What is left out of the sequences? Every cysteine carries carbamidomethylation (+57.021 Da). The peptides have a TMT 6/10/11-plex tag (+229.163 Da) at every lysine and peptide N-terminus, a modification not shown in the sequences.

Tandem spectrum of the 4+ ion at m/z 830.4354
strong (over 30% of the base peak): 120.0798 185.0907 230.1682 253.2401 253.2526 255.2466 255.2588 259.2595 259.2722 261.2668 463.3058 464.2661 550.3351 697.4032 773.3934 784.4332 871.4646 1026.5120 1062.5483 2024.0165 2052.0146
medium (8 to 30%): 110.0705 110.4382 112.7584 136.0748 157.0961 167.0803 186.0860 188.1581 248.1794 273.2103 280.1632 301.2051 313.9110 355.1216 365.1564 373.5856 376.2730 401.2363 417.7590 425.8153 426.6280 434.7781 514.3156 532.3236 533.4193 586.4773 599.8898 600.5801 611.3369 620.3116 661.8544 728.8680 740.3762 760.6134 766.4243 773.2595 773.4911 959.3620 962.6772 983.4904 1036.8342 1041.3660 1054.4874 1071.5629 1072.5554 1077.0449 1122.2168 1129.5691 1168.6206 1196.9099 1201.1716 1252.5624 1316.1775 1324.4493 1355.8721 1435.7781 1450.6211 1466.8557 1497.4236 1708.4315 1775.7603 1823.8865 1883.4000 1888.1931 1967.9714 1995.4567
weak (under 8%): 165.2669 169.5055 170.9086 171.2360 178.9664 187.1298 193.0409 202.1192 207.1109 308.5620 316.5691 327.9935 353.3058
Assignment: AYFEGQEFVRPPSLGGSVPSLSSFSSK
Conf.: very high
Formula: C146[13C]8H234N34[15N]2O45
Explained intensity: 38%
Backbone bonds with an ion: 14 of 26
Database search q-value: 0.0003
Precursor neutral mass: 3317.712 Da
Labelled peaks:
550.3351 → y3
230.1682 → cleaved tag
2024.0165 → a17
871.4646 → y6
120.0798 → immonium F
1026.5120 → b17++
463.3058 → y2
697.4032 → y4
784.4332 → y5
464.2661 → b2
2052.0146 → b17
301.2051 → b1
376.2730 → y1
740.3762 → b4
136.0748 → immonium Y
1168.6206 → y9
611.3369 → b3
766.4243 → y5-H2O
728.8680 → b10++
273.2103 → a1
1054.4874 → b7
532.3236 → y3-H2O

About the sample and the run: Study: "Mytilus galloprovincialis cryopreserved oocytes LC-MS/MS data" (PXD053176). Origin (species): Mytilus galloprovincialis. Sample details: material: oocytes; multiplexed conditions: seawater control, DMSO 1.5 M, ethylene glycol 1.5 M, each cryoprotectant with flash freezing or monitored slow freezing; fraction: 7. Protease for the digest: trypsin. The mass spectrometer used for acquisition was LTQ Orbitrap Elite.